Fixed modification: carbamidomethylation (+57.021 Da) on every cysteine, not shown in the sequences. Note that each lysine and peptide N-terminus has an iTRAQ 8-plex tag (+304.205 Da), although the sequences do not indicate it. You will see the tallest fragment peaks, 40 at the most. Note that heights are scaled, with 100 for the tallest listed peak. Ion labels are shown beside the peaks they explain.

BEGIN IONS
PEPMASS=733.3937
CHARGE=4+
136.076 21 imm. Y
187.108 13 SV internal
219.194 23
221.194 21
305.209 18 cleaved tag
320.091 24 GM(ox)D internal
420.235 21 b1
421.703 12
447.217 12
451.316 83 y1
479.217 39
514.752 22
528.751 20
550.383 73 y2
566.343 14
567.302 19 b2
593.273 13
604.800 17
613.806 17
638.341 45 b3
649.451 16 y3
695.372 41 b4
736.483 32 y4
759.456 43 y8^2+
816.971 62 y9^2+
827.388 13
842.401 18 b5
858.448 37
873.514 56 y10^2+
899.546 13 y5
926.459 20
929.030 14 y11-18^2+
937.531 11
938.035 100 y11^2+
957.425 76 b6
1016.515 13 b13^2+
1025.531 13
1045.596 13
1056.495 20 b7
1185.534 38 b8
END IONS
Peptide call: DFAGM(ox)DVEIDGKEYSVVK, probability 0.99
Modifications: oxidation on M5; Formula: C109[13C]21H208N29[15N]3O41S; Mass error: -1.8 ppm; Bonds covered: 15 of 17; Source protein: 20 kDa chaperonin, chloroplastic (PTTT1_LOCUS7215, A0A8J9SZJ8); Organism: Phaeodactylum tricornutum; Residues whose order the peaks leave open: G11-E13

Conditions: The sample was obtained from Phaeodactylum tricornutum. Conditions of this sample: material: cells. The proteins had been digested by trypsin. Data acquired on LTQ Orbitrap Velos.